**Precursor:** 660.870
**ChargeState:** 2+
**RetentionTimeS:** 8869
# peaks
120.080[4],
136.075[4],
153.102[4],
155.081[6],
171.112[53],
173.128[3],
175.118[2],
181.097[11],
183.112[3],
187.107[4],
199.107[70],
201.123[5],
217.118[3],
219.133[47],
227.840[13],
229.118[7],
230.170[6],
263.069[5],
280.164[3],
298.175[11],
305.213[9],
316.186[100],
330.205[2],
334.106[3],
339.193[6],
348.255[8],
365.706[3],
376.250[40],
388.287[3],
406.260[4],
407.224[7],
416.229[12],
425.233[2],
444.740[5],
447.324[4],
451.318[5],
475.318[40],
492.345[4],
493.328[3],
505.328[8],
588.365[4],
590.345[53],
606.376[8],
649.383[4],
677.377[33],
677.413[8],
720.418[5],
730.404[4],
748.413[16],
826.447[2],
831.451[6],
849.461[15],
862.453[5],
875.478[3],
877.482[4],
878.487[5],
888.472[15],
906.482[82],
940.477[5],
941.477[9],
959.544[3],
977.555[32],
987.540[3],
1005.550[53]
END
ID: (tmtpro)-AVN(deam)SATGVPTV
Certainty: 0.99
Next best: nothing close
Modified residues: a TMTpro tag on the N-terminus and deamidation on N3; Chemical formula: C51[13C]7H98N12[15N]2O20; Calculated monoisotopic mass: 1319.7257 Da; Explained intensity: 80%; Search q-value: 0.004; Observed mass: 1319.725 Da; Residues the ladder does not order: T10-V11
Labelled peaks: 171.112 (internal PT-CO) | 181.097 (internal PT-H2O) | 199.107 (internal PT) | 201.123 (y2-H2O) | 219.133 (y2) | 298.175 (y3-H2O) | 305.213 (tag ion) | 316.186 (y3) | 348.255 (a1) | 376.250 (b1) | 447.324 (a2) | 475.318 (b2) | 590.345 (b3) | 649.383 (a4) | 677.377 (b4) | 720.418 (a5) | 730.404 (b5-H2O) | 748.413 (b5) | 831.451 (b6-H2O) | 849.461 (b6) | 878.487 (a7) | 888.472 (b7-H2O) | 906.482 (b7) | 977.555 (a8) | 987.540 (b8-H2O) | 1005.550 (b8)

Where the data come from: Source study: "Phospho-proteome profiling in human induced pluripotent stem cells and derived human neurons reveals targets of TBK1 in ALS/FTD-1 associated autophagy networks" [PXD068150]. This one is from Homo sapiens. The sample: method: TMTpro 18-plex, Orbitrap HCD MS2. Protease used: trypsin. Fragmentation mode: HCD.